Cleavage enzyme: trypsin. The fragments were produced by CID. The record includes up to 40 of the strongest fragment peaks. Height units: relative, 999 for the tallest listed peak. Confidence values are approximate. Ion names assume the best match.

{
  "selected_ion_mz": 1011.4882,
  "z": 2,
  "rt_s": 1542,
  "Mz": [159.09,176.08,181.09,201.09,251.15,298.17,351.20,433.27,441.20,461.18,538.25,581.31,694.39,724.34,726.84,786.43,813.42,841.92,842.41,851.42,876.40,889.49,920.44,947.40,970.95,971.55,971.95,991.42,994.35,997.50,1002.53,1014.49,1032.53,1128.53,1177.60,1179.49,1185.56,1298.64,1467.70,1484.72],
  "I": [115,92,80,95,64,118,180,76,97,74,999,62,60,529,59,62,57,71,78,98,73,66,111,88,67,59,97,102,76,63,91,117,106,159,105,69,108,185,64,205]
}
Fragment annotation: 441.20 y4, 538.25 y5, 724.34 y6, 251.15 b2, 851.42 b8, 1014.49 b9, 1128.53 b10, 1185.56 b11, 1298.64 b12, 1484.72 b13, 841.92 b15++, 1467.70 b13-NH3, 920.44 b17-NH3++, 201.09 int EA, 159.09 immonium W
Interpretation: IHSIEAAEYNGIWPTSSF
Match confidence: 99%
Theoretical neutral mass: 2020.9531 Da
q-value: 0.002
Residues the ladder does not order: I1-H2, S3-E8, S16-F18